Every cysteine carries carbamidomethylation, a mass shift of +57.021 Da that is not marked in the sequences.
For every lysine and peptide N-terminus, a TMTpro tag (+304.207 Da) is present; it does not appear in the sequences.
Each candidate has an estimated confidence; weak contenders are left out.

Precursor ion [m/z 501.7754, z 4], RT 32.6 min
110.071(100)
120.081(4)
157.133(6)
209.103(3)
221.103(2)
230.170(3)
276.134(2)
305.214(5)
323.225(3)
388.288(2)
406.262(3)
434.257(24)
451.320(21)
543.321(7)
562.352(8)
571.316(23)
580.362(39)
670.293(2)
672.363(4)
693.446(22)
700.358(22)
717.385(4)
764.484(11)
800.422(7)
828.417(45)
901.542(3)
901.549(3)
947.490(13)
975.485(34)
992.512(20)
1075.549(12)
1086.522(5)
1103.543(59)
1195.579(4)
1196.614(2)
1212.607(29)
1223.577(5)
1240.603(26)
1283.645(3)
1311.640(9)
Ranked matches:
1. EHEQFQHAIEK | 0.99
Modified residues: only the fixed ones; Calculated mass: 2003.0722 Da; Share of listed intensity explained: 92%; Backbone bonds with an ion: 10 of 10
Annotated peaks:
110.071(100) "imm. H"
120.081(4) "imm. F"
157.133(6) "unassigned"
209.103(3) "int(HA)"
221.103(2) "unassigned"
230.170(3) "unassigned"
276.134(2) "int(QF)"
305.214(5) "cleaved tag"
323.225(3) "unassigned"
388.288(2) "unassigned"
406.262(3) "a1"
434.257(24) "b1"
451.320(21) "y1"
543.321(7) "a2"
562.352(8) "y2-18"
571.316(23) "b2"
580.362(39) "y2"
670.293(2) "unassigned"
672.363(4) "a3"
693.446(22) "y3"
700.358(22) "b3"
717.385(4) "y9^2"
764.484(11) "y4"
800.422(7) "a4"
828.417(45) "b4"
901.542(3) "y5"
901.549(3) "unassigned"
947.490(13) "a5"
975.485(34) "b5"
992.512(20) "unassigned"
1075.549(12) "a6"
1086.522(5) "b6-17"
1103.543(59) "b6"
1195.579(4) "unassigned"
1196.614(2) "unassigned"
1212.607(29) "a7"
1223.577(5) "b7-17"
1240.603(26) "b7"
1283.645(3) "a8"
1311.640(9) "b8"

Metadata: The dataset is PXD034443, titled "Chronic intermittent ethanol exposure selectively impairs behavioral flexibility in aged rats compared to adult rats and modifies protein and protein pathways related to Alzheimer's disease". Sample organism: Rattus norvegicus. Sample conditions: material: hippocampus; time: young adult (8 weeks old at start); tmt mix: ethanol gavage and water gavage rats; fraction: 17. The peptides result from digestion with trypsin. Source instrument: Q Exactive HF.